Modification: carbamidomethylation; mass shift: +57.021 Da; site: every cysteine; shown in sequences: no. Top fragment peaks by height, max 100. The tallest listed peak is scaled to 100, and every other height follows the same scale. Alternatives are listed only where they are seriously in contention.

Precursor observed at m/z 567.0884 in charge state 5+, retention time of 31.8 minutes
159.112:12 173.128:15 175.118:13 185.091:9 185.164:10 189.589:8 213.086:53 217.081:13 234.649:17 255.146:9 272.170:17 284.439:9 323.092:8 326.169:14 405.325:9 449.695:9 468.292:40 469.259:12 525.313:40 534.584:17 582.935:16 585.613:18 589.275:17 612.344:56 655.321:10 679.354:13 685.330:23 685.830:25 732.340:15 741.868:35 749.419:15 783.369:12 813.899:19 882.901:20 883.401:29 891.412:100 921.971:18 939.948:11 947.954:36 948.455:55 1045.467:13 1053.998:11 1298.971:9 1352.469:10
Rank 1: QEPRPEHRTEAYASELPDLSGPVPR (probable)
Formula: C122H191N37O41
Monoisotopic mass: 2830.3998 Da
Mass error: +2.0 ppm
Explained intensity: 61%
Source protein: DUF3566 domain-containing protein (MSMEG_0007, A0QNE2)
Species: Mycolicibacterium smegmatis
Labelled peaks: 175.118 y1 +R | 272.170 y2 +P | 468.292 y4 +PV | 234.649 y4^2 | 525.313 y5 +G | 612.344 y6 +S | 469.259 y9^2 +PDL | 783.369 b13^2 | 891.412 b15^2 +SE | 947.954 b16^2 +L | 1053.998 b18^2 +PD | 255.146 y2-NH3 | 882.901 b15-NH3^2 | 185.091 internal PD-CO | 213.086 internal PD | 217.081 internal SE | 326.169 internal LPD | 883.401 b15-NH3^2+i | 948.455 b16^2+i

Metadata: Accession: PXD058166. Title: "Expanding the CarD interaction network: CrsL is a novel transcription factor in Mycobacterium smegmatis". Sample species: Mycolicibacterium smegmatis. Sample conditions: material: cells; genotype: ApeB-FLAG; treatment: anhydrotetracycline induction; dose: 10 ng/mL anhydrotetracycline; time: stationary phase (24 h); medium: Middlebrook 7H9 with 0.2% glycerol and 0.05% Tween 80; extract: anti-FLAG immunoprecipitation eluate. Digestion was done with trypsin. Fragmentation was carried out by HCD, with Orbitrap Fusion Lumos as the instrument.